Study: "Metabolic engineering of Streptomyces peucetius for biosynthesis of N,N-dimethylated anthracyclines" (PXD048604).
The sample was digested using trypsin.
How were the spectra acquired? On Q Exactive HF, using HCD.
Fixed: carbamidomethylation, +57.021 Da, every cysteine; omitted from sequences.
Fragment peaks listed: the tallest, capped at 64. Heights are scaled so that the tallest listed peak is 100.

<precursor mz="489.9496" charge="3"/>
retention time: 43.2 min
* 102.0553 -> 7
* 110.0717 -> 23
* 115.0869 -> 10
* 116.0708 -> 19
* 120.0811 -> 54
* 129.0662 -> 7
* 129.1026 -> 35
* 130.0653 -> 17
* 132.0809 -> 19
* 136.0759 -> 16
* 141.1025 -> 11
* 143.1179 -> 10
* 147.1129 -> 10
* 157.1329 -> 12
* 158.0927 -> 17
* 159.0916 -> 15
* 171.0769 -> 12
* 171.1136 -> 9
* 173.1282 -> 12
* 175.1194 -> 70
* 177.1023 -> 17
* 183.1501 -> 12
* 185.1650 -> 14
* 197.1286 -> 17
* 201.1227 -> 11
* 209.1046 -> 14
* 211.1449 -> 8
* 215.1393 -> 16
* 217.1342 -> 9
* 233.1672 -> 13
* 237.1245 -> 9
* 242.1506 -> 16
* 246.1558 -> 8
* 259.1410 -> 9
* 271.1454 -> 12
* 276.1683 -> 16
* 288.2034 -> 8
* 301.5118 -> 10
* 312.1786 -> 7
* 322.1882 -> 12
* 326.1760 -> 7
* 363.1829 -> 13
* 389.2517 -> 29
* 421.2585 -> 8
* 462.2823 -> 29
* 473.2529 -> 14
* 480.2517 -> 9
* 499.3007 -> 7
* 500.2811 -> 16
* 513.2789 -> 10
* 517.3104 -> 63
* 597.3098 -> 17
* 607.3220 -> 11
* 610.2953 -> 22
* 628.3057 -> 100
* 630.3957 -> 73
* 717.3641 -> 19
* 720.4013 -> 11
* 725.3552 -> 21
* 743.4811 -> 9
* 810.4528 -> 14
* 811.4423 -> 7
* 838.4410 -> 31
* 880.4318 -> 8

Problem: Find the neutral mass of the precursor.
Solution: The calculation (m/z − 1.00728) × 3 returns 1466.827 Da.

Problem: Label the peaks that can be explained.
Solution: 129.07 -> int(GA); 158.09 -> y_1-NH3; 175.12 -> y_1; 183.15 -> int(PL-CO); 197.13 -> int(IT-H2O); 211.14 -> int(PL); 215.14 -> int(IT); 242.15 -> int(LQ); 259.14 -> y_2-NH3; 276.17 -> y_2; 363.18 -> b_7(2+); 389.25 -> y_3; 499.30 -> y_4-H2O; 500.28 -> y_4-NH3; 513.28 -> b_5; 517.31 -> y_4; 610.30 -> b_6-H2O; 628.31 -> b_6; 630.40 -> y_5; 725.36 -> b_7; 743.48 -> y_6; 810.45 -> a_8; 838.44 -> b_8

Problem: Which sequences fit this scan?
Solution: LRDGADPLLQITR (0.99)